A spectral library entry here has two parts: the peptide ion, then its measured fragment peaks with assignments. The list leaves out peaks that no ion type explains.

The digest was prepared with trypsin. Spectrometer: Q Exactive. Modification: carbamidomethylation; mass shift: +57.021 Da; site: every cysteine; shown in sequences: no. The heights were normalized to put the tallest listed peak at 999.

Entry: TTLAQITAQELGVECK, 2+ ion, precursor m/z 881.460
m/z:101.07 | relInt:571 | assignment:imm(Q);
m/z:129.10 | relInt:637 | assignment:y1-H2O+;
m/z:130.09 | relInt:361 | assignment:y1-NH3+;
m/z:147.11 | relInt:295 | assignment:y1+;
m/z:157.10 | relInt:114 | assignment:internal GV;
m/z:157.13 | relInt:166 | assignment:internal LA-CO;
m/z:175.11 | relInt:277 | assignment:a2+;
m/z:185.09 | relInt:676 | assignment:b2-H2O+;
m/z:185.13 | relInt:171 | assignment:internal LA;
m/z:197.13 | relInt:118 | assignment:internal TL-H2O;
m/z:200.10 | relInt:577 | assignment:internal AQ;
m/z:203.10 | relInt:501 | assignment:b2+;
m/z:215.14 | relInt:368 | assignment:internal TL;
m/z:298.18 | relInt:999 | assignment:b3-H2O+;
m/z:301.15 | relInt:129 | assignment:internal TAQ;
m/z:307.15 | relInt:599 | assignment:y2+;
m/z:313.19 | relInt:351 | assignment:internal LAQ;
m/z:316.19 | relInt:376 | assignment:b3+;
m/z:387.23 | relInt:293 | assignment:b4+;
m/z:418.18 | relInt:196 | assignment:y3-H2O+;
m/z:436.18 | relInt:196 | assignment:y3+;
m/z:515.28 | relInt:116 | assignment:b5+;
m/z:535.25 | relInt:204 | assignment:y4+;
m/z:592.28 | relInt:899 | assignment:y5+;
m/z:705.36 | relInt:253 | assignment:y6+;
m/z:945.43 | relInt:155 | assignment:y8-NH3+;
m/z:1033.50 | relInt:185 | assignment:y9+;
m/z:1134.54 | relInt:666 | assignment:y10+;
m/z:1247.64 | relInt:214 | assignment:y11+
Probability correct: 99%

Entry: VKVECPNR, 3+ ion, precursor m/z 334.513
m/z:102.06 | relInt:213 | assignment:imm(E);
m/z:112.09 | relInt:149 | assignment:imm(R-NH3);
m/z:133.04 | relInt:292 | assignment:imm(C(cam));
m/z:158.09 | relInt:117 | assignment:y1-NH3+;
m/z:175.12 | relInt:969 | assignment:y1+;
m/z:228.17 | relInt:190 | assignment:b2+;
m/z:272.14 | relInt:324 | assignment:y2-NH3+;
m/z:289.16 | relInt:532 | assignment:y2+;
m/z:369.19 | relInt:215 | assignment:y3-NH3+;
m/z:386.22 | relInt:999 | assignment:y3+;
m/z:546.24 | relInt:82 | assignment:y4+;
m/z:675.29 | relInt:177 | assignment:y5+;
m/z:774.36 | relInt:130 | assignment:y6+
Probability correct: 99%